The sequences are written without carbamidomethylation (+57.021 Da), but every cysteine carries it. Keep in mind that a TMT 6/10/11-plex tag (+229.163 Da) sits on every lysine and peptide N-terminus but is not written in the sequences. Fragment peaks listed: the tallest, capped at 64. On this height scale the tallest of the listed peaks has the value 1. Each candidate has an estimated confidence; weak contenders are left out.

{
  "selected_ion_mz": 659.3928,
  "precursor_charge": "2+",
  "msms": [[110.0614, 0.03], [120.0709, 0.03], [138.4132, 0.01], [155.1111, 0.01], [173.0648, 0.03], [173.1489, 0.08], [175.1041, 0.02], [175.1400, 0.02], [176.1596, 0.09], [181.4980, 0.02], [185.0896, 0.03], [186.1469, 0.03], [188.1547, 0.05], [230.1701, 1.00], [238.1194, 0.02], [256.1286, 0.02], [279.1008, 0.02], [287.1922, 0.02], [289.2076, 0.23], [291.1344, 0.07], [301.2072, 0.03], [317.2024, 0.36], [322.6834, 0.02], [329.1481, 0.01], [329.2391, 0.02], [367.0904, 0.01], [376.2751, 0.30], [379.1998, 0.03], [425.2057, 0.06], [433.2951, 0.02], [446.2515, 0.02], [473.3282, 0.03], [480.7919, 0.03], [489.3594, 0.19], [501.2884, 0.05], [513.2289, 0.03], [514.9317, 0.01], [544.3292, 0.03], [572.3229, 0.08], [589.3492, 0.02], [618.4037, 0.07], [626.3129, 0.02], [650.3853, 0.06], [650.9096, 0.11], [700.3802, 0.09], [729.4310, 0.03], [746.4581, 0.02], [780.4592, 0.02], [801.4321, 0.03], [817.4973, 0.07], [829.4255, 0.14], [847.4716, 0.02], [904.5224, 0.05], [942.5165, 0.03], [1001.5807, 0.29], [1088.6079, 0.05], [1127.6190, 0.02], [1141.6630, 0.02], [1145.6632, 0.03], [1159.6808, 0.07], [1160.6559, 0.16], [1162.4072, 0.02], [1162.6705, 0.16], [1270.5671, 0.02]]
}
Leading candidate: SPSAQELK
How sure: 99%
Modifications: only the fixed ones; Theoretical neutral mass: 1316.7706 Da; Share of listed intensity explained: 68%; Bonds covered: 7 of 7; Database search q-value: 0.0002; Observed mass: 1316.771 Da; Order not fixed by the main ion series: none
Marked peaks: {"230.1701": "cleaved tag", "238.1194": "int PSA-H2O", "256.1286": "int PSA", "289.2076": "a1", "317.2024": "b1", "329.1481": "int AQE", "376.2751": "y1", "489.3594": "y2", "501.2884": "b3", "513.2289": "int PSAQE", "544.3292": "a4", "572.3229": "b4", "618.4037": "y3", "626.3129": "int PSAQEL", "650.3853": "prec-H2O++", "700.3802": "b5", "729.4310": "y4-NH3", "746.4581": "y4", "801.4321": "a6", "817.4973": "y5", "829.4255": "b6", "904.5224": "y6", "942.5165": "b7", "1001.5807": "y7"}

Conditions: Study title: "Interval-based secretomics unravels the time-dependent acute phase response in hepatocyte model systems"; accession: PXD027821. Organism of origin: Homo sapiens. Recorded for this sample: material: secretome (cell culture supernatant). The protein sample was treated with trypsin for digestion. MS/MS acquired on Q Exactive.